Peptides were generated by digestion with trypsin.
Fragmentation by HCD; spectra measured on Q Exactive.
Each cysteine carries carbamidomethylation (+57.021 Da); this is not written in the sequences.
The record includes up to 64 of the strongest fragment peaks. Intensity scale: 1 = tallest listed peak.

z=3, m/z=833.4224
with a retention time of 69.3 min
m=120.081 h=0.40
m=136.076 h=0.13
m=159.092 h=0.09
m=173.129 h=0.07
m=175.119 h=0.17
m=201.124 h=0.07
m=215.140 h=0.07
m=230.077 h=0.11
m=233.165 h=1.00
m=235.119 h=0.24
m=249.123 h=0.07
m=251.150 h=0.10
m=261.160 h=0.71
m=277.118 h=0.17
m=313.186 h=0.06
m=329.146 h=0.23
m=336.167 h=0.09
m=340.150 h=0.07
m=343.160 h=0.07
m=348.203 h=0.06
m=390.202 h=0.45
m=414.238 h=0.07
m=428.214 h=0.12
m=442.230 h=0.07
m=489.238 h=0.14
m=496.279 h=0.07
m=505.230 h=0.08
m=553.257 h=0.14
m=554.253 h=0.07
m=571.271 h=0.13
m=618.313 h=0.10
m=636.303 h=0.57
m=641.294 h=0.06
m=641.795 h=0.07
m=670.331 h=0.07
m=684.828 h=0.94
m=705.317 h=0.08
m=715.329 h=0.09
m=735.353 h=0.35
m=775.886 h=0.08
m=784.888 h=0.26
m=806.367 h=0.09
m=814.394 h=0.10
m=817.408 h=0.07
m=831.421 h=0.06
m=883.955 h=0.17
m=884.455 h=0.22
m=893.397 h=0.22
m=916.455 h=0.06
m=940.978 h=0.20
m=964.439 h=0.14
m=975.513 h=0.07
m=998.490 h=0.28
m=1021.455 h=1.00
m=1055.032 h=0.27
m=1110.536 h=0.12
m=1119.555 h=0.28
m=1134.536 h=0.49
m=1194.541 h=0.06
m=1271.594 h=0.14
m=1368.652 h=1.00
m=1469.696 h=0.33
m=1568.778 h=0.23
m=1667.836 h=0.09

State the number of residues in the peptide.
The peptide has 23 residues.

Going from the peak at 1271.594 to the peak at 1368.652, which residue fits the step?
The peaks are 97.058 apart, matching proline (P) with residue mass 97.053.

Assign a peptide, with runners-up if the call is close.
* LFELDNVVVTPHLGASTSEAQDR, 99%

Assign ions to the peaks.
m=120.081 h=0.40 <imm(F)>
m=136.076 h=0.13 <unknown>
m=159.092 h=0.09 <unknown>
m=173.129 h=0.07 <int(VT-CO)>
m=175.119 h=0.17 <y1>
m=201.124 h=0.07 <int(VT)>
m=215.140 h=0.07 <unknown>
m=230.077 h=0.11 <int(DN)>
m=233.165 h=1.00 <a2>
m=235.119 h=0.24 <int(PH)>
m=249.123 h=0.07 <int(FE-CO)>
m=251.150 h=0.10 <int(HL)>
m=261.160 h=0.71 <b2>
m=277.118 h=0.17 <int(FE)>
m=313.186 h=0.06 <int(NVV)>
m=329.146 h=0.23 <int(DNV)>
m=336.167 h=0.09 <int(TPH)>
m=340.150 h=0.07 <unknown>
m=343.160 h=0.07 <int(LDN)>
m=348.203 h=0.06 <int(PHL)>
m=390.202 h=0.45 <b3>
m=414.238 h=0.07 <unknown>
m=428.214 h=0.12 <int(DNVV)>
m=442.230 h=0.07 <int(LDNV)>
m=489.238 h=0.14 <y4>
m=496.279 h=0.07 <unknown>
m=505.230 h=0.08 <int(FELD)>
m=553.257 h=0.14 <unknown>
m=554.253 h=0.07 <unknown>
m=571.271 h=0.13 <unknown>
m=618.313 h=0.10 <b5>
m=636.303 h=0.57 <y12²⁺>
m=641.294 h=0.06 <unknown>
m=641.795 h=0.07 <unknown>
m=670.331 h=0.07 <unknown>
m=684.828 h=0.94 <y13²⁺>
m=705.317 h=0.08 <y6>
m=715.329 h=0.09 <b6-NH3>
m=735.353 h=0.35 <y14²⁺>
m=775.886 h=0.08 <y15-H2O²⁺>
m=784.888 h=0.26 <y15²⁺>
m=806.367 h=0.09 <y7>
m=814.394 h=0.10 <b7-NH3>
m=817.408 h=0.07 <unknown>
m=831.421 h=0.06 <b7>
m=883.955 h=0.17 <y17²⁺>
m=884.455 h=0.22 <y17²⁺ M+1>
m=893.397 h=0.22 <y8>
m=916.455 h=0.06 <unknown>
m=940.978 h=0.20 <unknown>
m=964.439 h=0.14 <y9>
m=975.513 h=0.07 <unknown>
m=998.490 h=0.28 <y19²⁺>
m=1021.455 h=1.00 <y10>
m=1055.032 h=0.27 <y20²⁺>
m=1110.536 h=0.12 <unknown>
m=1119.555 h=0.28 <y21²⁺>
m=1134.536 h=0.49 <y11>
m=1194.541 h=0.06 <unknown>
m=1271.594 h=0.14 <y12>
m=1368.652 h=1.00 <y13>
m=1469.696 h=0.33 <y14>
m=1568.778 h=0.23 <y15>
m=1667.836 h=0.09 <y16>

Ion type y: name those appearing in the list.
y1, y4, y6, y7, y8, y9, y10, y11, y12, y13, y14, y15, y16, y17, y19, y20 and y21.

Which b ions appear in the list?
b2, b3, b5 and b7.

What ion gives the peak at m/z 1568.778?
m/z 1568.778, ion y15, the last 15 residues (VTPHLGASTSEAQDR), charge 1+.